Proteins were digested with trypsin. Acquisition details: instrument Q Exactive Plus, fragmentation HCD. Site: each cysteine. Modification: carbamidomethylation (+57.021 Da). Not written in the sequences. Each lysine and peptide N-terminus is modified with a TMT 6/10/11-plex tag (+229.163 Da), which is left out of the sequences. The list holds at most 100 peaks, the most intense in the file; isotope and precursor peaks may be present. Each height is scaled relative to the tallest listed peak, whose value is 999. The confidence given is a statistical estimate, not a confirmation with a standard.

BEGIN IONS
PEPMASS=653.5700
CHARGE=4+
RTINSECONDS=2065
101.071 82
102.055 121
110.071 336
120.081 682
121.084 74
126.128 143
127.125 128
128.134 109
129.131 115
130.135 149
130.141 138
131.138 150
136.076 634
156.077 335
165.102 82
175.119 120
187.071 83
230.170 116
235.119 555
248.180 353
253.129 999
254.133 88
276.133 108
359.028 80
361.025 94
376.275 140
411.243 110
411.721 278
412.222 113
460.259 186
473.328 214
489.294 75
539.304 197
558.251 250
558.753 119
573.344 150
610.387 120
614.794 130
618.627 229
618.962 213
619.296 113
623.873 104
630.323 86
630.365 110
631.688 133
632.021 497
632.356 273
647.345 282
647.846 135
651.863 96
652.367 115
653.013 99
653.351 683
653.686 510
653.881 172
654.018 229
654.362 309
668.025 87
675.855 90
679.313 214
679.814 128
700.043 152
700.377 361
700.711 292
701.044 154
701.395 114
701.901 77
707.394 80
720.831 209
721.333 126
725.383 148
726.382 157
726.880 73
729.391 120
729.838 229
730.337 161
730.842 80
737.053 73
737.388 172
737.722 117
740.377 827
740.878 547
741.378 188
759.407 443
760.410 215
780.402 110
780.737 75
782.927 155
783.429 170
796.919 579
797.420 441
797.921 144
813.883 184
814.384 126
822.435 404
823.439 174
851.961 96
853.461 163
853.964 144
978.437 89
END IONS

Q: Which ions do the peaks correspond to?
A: 175.119 y1 +R; 411.243 y3 +HV; 539.304 y4 +Q; 725.383 y5 +W; 822.435 y6 +P; 411.721 y6++; 978.437 b7; 558.251 b8++ +H; 614.794 b9++ +I; 679.313 b10++ +E; 729.838 b11++ +T; 813.883 b13++ +PA; 740.377 y12-NH3++; 720.831 b11-H2O++; 101.071 imm Q; 102.055 imm E; 110.071 imm H; 120.081 imm F; 136.076 imm Y; 230.170 cleaved tag; 126.128 reporter ion; 127.125 reporter ion; 128.134 reporter ion; 129.131 reporter ion; 130.135 reporter ion; 130.141 reporter ion; 131.138 reporter ion; 121.084 imm F iso1; 412.222 y6++ iso1; 558.753 b8++ iso1; 679.814 b10++ iso1; 721.333 b11-H2O++ iso1; 730.337 b11++ iso1; 730.842 b11++ iso2; 740.878 y12-NH3++ iso1; 741.378 y12-NH3++ iso2; 814.384 b13++ iso1; 823.439 y6 iso1

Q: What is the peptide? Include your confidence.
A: FDDEGNAHIETPAYPWQHVR
Conf.: 99%

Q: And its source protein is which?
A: Molybdopterin molybdenumtransferase (E8L03_13745, A0ABX6NH19), residues 120 to 139 (not unique: other genes encoding it, 1).

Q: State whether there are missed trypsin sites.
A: None were missed.

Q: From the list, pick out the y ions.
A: y1, y3, y4, y5 and y6.

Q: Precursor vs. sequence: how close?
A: That is an error of +2.1 ppm, since the calculated m/z is 653.5686.